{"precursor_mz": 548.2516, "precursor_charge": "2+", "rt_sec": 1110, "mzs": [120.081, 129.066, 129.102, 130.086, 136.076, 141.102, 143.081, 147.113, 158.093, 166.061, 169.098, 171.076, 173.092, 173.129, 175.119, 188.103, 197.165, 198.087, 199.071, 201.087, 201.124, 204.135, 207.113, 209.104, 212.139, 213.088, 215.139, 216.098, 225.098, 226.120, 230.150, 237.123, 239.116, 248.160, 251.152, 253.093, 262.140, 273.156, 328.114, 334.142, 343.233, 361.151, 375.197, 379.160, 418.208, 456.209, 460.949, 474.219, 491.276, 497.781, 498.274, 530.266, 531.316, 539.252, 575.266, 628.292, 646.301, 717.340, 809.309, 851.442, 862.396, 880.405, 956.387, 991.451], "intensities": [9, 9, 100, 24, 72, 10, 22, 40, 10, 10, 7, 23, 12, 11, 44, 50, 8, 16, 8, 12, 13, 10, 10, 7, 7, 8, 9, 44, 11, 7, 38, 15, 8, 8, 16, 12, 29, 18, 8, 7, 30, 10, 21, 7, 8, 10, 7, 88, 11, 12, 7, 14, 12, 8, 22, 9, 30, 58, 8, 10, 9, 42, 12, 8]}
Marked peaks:
y1 +K: 147.11
y2 +D: 262.14
y4 +PD: 474.22
y5 +T: 575.27
y6 +A: 646.30
y7 +A: 717.34
y8 +Y: 880.41
b2 +NT: 216.10
b3 +Y: 379.16
y1-H2O: 129.10
y1-NH3: 130.09
y4-H2O: 456.21
y6-H2O: 628.29
y8-H2O: 862.40
b2-H2O: 198.09
b2-NH3: 199.07
b3-H2O: 361.15
a2: 188.10
int AA: 143.08
int AT: 173.09
int PD: 213.09
int PDD: 328.11
imm Y: 136.08
Interpretation: NTYAATPDDK
Probability correct: 0.99
Alternative assignments: none
Chemical formula: C46H70N12O19
Theoretical neutral mass: 1094.4880 Da
Mass error: +0.6 ppm
Intensity explained: 58%
Backbone bonds with an ion: 7 of 9
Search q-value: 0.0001
From protein: Carboxypeptidase E (cpn1, A0A8C4DKV8)
Species: Dicentrarchus labrax
Stretches of unproven order: N1-T2, P7-D8

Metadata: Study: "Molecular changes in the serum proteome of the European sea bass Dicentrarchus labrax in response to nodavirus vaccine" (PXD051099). The sample under study is from Dicentrarchus labrax. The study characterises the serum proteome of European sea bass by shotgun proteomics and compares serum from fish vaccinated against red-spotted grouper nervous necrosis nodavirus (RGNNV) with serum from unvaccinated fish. Recorded for this sample: material: blood serum. Enzyme used for proteolysis: trypsin. Instrument for these spectra: Orbitrap Exploris 480.